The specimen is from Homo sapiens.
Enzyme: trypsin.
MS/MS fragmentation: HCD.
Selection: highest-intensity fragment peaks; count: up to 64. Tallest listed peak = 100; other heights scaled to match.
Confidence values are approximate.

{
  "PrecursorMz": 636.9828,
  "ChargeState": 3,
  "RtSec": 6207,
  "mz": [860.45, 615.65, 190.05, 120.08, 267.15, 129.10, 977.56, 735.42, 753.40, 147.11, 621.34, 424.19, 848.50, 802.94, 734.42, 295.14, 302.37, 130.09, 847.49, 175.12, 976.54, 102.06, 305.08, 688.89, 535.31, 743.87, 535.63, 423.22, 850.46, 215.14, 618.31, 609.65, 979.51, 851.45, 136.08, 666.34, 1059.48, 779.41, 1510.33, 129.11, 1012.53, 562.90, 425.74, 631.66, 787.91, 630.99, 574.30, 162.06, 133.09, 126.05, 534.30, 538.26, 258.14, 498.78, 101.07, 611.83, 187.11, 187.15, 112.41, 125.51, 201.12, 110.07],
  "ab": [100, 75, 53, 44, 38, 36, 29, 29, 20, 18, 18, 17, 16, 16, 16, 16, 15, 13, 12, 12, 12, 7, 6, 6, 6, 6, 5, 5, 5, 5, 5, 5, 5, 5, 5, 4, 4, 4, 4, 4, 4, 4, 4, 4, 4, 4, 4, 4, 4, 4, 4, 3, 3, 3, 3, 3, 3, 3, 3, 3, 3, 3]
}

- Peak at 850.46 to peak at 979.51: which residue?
  Observed difference: 129.05. Matching residue: glutamate (E). Residue mass: 129.04.

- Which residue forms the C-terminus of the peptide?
  Lysine (K).

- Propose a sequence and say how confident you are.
  [Acetyl]-M[Oxidation]DVERLQEALKDFEK, probability 99%

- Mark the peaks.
  101.07: immonium Q
102.06: immonium E
120.08: immonium F
129.10: y1-18
130.09: y1-17
147.11: y1
162.06: a1
190.05: b1
258.14: y2-18
305.08: b2
423.22: y3
425.74: y7(2+)
535.63: y13(3+)
615.65: precursor-64(3+)
630.99: precursor-18(3+)
688.89: y11(2+)
743.87: b12(2+)
753.40: y12(2+)
802.94: y13(2+)
850.46: y7
851.45: y14-18(2+)
860.45: y14(2+)
979.51: y8
1059.48: b8